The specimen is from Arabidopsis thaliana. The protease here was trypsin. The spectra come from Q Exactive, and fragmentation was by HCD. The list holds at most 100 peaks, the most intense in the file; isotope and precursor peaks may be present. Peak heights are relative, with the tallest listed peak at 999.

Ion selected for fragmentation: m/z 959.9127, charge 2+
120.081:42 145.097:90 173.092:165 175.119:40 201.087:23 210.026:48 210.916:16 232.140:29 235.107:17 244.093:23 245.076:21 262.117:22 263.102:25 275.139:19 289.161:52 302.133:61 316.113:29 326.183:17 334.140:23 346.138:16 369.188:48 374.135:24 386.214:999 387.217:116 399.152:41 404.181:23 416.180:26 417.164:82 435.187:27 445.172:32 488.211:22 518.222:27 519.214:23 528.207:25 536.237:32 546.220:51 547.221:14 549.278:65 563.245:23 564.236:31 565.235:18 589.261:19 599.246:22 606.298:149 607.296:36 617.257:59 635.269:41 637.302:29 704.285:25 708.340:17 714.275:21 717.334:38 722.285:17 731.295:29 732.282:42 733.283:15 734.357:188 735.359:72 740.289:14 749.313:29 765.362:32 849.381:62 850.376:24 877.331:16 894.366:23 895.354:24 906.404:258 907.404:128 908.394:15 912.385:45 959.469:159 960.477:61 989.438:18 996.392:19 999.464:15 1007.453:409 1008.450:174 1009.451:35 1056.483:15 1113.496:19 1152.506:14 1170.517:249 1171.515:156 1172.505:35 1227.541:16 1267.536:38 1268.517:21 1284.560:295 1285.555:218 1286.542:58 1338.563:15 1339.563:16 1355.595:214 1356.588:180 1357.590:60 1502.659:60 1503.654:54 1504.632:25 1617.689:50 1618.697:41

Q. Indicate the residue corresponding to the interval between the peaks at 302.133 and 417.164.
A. They sit 115.031 apart, and that matches asparagine (N) with deamidation (residue mass 115.027).

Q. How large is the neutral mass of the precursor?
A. Mass (neutral) 1917.811 Da, computed as (m/z − 1.00728) × 2.

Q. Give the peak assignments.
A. [(386.21, "y4"), (1007.45, "y10"), (1284.56, "y12"), (906.40, "y9"), (1170.52, "y11"), (1285.56, "y12 13C"), (1355.60, "y13"), (734.36, "y7"), (1356.59, "y13 13C"), (1008.45, "y10 13C"), (173.09, "b2"), (1171.52, "y11 13C"), (606.30, "y6"), (907.40, "y9 13C"), (387.22, "y4 13C"), (145.10, "a2"), (417.16, "b4"), (735.36, "y7 13C"), (549.28, "y5"), (849.38, "y8"), (302.13, "b3"), (1357.59, "y13 13C2"), (1502.66, "y14"), (617.26, "b6-H2O"), (1503.65, "y14 13C"), (289.16, "y3"), (546.22, "b5-H2O"), (1617.69, "y15"), (369.19, "y4-NH3"), (732.28, "b7-NH3"), (120.08, "imm. F"), (1618.70, "y15 13C"), (635.27, "b6"), (399.15, "b4-H2O"), (175.12, "y1"), (717.33, "y7-NH3"), (1267.54, "y12-NH3"), (607.30, "y6 13C"), (1009.45, "y10 13C2"), (232.14, "y2"), (316.11, "internal AEN[+0.9840]"), (731.30, "b7-H2O"), (749.31, "b7"), (263.10, "internal N[+0.9840]F"), (894.37, "b8-H2O"), (244.09, "internal DQ"), (334.14, "internal N[+0.9840]FA"), (201.09, "internal AE"), (245.08, "internal EN[+0.9840]"), (996.39, "b9-NH3"), (989.44, "y10-H2O"), (235.11, "internal N[+0.9840]F-CO"), (1339.56, "y13-NH3 13C"), (1338.56, "y13-NH3"), (733.28, "b7-NH3 13C"), (547.22, "b5-H2O 13C"), (1152.51, "y11-H2O")]

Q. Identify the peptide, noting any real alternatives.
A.
- TAEN[+0.9840]FANYTGDQGYPGGR: 0.99

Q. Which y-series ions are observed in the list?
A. y1, y2, y3, y4, y5, y6, y7, y8, y9, y10, y11, y12, y13, y14 and y15.

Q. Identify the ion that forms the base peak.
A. The ion y4 gives the peak at m/z 386.214; it corresponds to the last 4 residues (PGGR), charge 1+.

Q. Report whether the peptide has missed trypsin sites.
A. The peptide contains none.